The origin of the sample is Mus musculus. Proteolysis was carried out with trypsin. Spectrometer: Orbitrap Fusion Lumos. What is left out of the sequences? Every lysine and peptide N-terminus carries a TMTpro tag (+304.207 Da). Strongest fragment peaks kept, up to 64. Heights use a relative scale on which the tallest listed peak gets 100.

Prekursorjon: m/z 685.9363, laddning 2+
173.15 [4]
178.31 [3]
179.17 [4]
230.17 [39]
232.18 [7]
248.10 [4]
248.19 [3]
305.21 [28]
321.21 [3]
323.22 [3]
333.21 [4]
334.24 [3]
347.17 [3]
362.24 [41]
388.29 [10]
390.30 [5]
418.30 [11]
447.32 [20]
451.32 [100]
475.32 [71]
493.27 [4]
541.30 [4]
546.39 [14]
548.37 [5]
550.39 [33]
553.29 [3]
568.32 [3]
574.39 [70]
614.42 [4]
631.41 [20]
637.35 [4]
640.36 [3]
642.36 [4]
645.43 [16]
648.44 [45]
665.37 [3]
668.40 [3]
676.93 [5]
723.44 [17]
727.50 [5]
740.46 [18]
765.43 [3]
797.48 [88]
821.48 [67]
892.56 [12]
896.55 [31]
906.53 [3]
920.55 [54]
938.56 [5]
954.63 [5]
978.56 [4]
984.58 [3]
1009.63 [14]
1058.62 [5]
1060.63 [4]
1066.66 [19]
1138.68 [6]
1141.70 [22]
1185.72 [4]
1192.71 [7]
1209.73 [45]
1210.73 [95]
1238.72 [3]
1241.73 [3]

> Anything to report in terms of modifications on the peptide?
Yes, the peptide has oxidation to kynurenine on W5.

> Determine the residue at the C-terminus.
Lysine, written K.

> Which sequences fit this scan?
- GLVGW[Trp->Kynurenin]VK | 0.90

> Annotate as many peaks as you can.
451.32 -> y1, 797.48 -> y4, 475.32 -> b2, 574.39 -> b3, 821.48 -> b5, 920.55 -> b6, 362.24 -> b1, 550.39 -> y2, 896.55 -> y5, 305.21 -> cleaved tag, 447.32 -> a2, 631.41 -> b4, 740.46 -> y3, 723.44 -> y3-NH3, 1009.63 -> y6, 546.39 -> a3, 892.56 -> a6, 676.93 -> precursor-H2O++, 248.10 -> int. GW[Trp->Kynurenin], 334.24 -> a1, 347.17 -> int. VGW[Trp->Kynurenin]

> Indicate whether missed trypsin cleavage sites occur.
No, none.

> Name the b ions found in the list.
b1, b2, b3, b4, b5 and b6.

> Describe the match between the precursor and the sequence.
m/z (calc) = 685.9362; error = +0.1 ppm.